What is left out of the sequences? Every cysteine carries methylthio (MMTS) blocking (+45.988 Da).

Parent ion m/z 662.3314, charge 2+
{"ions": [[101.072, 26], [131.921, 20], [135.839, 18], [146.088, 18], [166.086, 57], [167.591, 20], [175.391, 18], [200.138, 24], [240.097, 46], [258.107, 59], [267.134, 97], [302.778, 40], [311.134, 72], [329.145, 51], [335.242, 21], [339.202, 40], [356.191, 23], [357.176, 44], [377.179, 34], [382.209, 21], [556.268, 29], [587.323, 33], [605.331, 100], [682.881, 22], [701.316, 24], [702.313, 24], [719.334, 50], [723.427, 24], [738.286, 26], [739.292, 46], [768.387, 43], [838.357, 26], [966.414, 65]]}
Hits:
1) EAQVQYPLQTF, 95%
Modified residues: none
Mass error: -1.8 ppm
Explained intensity: 56%
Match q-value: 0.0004
From protein: Asparagine synthetase [glutamine-hydrolyzing] (ASNS, P08243)
Organism: Homo sapiens
Neutral mass: 1322.648 Da
Termini: one end was not made by the enzyme
Stretches of unproven order: E1-Q3, V4-Q5, P7-Q9
Identified fragments: 101.072 Q immonium, 166.086 y1, 267.134 y2, 311.134 b3-18, 329.145 b3, 339.202 int PLQ, 356.191 int QVQ, 377.179 y3-18, 556.268 b5, 587.323 y5-18, 605.331 y5, 701.316 b6-18, 702.313 b6-17, 719.334 b6, 768.387 y6

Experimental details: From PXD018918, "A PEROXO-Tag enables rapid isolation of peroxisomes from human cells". Origin (species): Homo sapiens. Experimental condition: strain: HEK293T; material: whole-cell lysate; extract: none (whole-cell digest); pool: Control-PEROXO and HA-PEROXO cells combined, high pH fractionated. Digest: trypsin. The mass spectrometer was Q Exactive HF-X.